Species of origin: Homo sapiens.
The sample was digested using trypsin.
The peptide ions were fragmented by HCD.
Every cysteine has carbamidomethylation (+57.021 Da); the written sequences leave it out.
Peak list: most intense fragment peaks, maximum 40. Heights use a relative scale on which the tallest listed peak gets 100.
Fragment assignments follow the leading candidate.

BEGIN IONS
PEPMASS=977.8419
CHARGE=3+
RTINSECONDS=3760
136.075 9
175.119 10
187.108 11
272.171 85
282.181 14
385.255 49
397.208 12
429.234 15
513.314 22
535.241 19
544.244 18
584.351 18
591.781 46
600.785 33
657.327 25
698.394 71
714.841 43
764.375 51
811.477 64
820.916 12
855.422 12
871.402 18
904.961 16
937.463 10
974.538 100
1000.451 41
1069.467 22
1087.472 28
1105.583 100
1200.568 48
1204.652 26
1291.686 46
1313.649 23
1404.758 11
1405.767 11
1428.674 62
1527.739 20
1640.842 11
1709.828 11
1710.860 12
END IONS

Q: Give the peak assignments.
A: 974.538 -> y8, 1105.583 -> y9, 272.171 -> y2, 698.394 -> y6, 811.477 -> y7, 1428.674 -> b13, 764.375 -> b14++, 385.255 -> y3, 1200.568 -> b11, 1291.686 -> y11, 591.781 -> b11-H2O++, 714.841 -> b13++, 1000.451 -> b9, 600.785 -> b11++, 1087.472 -> b10, 1204.652 -> y10, 657.327 -> b12++, 1313.649 -> b12, 513.314 -> y4, 1069.467 -> b10-H2O, 1527.739 -> b14, 535.241 -> b10-H2O++, 584.351 -> y5, 871.402 -> b8, 544.244 -> b10++, 904.961 -> b17-H2O++, 429.234 -> internal SILD, 820.916 -> b15++, 855.422 -> b16-H2O++, 187.108 -> internal SV, 1405.767 -> y12 isotope, 1404.758 -> y12, 1640.842 -> b15, 175.119 -> y1, 136.075 -> Imm-Y

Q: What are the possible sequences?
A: (pyro)-QVDQGRGFESILDVLSVMYINAQLPR
Conf.: 99%
Could also be: -

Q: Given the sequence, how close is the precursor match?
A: Calculated m/z 977.8393 implies an error of +2.7 ppm.

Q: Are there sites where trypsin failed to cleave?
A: The missed-cleavage count is 1, with no cut after R6.

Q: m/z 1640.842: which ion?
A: m/z 1640.842 = b15; the first 15 residues (QVDQGRGFESILDVL), charge 1+.

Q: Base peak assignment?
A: It is y8 at m/z 974.538: the last 8 residues (YINAQLPR), charge 1+.